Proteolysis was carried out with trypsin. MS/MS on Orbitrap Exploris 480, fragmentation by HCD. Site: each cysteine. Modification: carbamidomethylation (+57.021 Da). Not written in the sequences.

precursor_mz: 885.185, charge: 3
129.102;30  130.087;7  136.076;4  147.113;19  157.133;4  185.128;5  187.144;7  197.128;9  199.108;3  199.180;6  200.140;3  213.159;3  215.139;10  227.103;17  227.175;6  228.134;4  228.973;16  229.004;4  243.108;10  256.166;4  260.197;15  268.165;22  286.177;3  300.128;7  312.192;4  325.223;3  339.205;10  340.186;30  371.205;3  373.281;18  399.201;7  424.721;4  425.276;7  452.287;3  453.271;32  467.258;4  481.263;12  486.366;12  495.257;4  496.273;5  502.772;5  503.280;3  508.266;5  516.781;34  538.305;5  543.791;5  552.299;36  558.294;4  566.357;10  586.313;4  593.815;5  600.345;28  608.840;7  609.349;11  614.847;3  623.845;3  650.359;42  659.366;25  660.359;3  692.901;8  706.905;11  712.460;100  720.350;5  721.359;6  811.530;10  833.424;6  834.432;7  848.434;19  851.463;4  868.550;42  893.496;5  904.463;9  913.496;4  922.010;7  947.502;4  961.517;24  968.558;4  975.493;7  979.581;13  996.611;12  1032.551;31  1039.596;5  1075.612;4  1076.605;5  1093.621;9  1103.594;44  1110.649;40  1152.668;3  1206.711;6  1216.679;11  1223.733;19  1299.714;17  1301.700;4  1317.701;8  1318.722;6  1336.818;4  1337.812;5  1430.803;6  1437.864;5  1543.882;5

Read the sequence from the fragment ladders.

The 3+ precursor at m/z 885.185 corresponds to a neutral mass of 2652.533 Da.

y ions in order from the C-terminus, measured from water plus a proton (19.018):
y1 147.113: +128.095 = K
y2 260.197: +113.084 = L/I
y3 373.281: +113.084 = L/I
y4 486.366: +113.085 = L/I
y6 712.460: +226.094 = a gap that fits E + P (order open)
y7 811.530: +99.070 = V
y8 868.550: +57.020 = G
y9 996.611: +128.061 = Q
y10 1110.649: +114.038 = N
y11 1223.733: +113.084 = L/I
y12 1336.818: +113.085 = L/I
y13 1437.864: +101.046 = T
Between the last y ion and the whole peptide (MH+): 1215.68 = a gap that this step does not resolve

b series, N-terminal end first, starting from the mass of a proton (1.007):
b ion 325.223: +324.216 = a gap that this step does not resolve
b ion 848.434: +523.211 = a gap that this step does not resolve
b ion 961.517: +113.083 = L/I
b ion 1032.551: +71.034 = A
b ion 1103.594: +71.043 = A
b ion 1216.679: +113.085 = L/I
b ion 1430.803: +214.124 = a gap that fits L/I + T (order open)
b ion 1543.882: +113.079 = L/I

The steps fix (324.216 Da)(523.211 Da)LAALTLLNQGV(226.094 Da)LLLK, where a mass stands for residues that they leave open. L = Leu or Ile.

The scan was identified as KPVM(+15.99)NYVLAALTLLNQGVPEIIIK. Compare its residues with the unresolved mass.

324.216 Da is KPV, whose residues add up to 324.216.
523.211 Da is M(+15.99)NYV, whose residues add up to 523.210.
226.094 Da is PE, whose residues add up to 226.095.
The peptide's calculated mass is 2652.529 Da.

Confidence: very strong, 99%
Assigned peaks: 129.10 y1-H2O, 130.09 y1-NH3, 136.08 imm Y, 147.11 y1, 157.13 internal LA-CO, 185.13 internal LA, 187.14 y3++, 197.13 internal PV, 199.11 internal PE-CO, 199.18 internal LL-CO, 200.14 internal LN-CO, 213.16 internal VL, 215.14 internal LT, 227.10 internal PE, 227.18 internal LL, 228.13 internal LN, 243.11 internal NQ, 256.17 internal LAA, 260.20 y2, 268.17 internal ALT-H2O, 286.18 internal ALT, 300.13 internal NQG, 325.22 b3, 340.19 internal PEI, 373.28 y3, 399.20 internal NQGV, 424.72 b7++, 453.27 internal PEII, 481.26 b8++, 486.37 y4, 508.27 b9-NH3++, 516.78 b9++, 543.79 b10-NH3++, 552.30 b10++, 566.36 internal PEIII, 608.84 b11++, 650.36 b12-H2O++, 659.37 b12++, 706.91 b13-H2O++, 712.46 y6, 811.53 y7, 848.43 b7, 868.55 y8, 893.50 b16++, 913.50 b17-NH3++, 922.01 b17++, 961.52 b8, 968.56 b9-CH4SO, 979.58 y9-NH3, 996.61 y9, 1032.55 b9, 1039.60 b10-CH4SO, 1093.62 y10-NH3, 1103.59 b10, 1110.65 y10, 1206.71 y11-NH3, 1216.68 b11, 1223.73 y11, 1299.71 b12-H2O, 1336.82 y12, 1337.81 y12 isotope, 1430.80 b13, 1437.86 y13, 1543.88 b14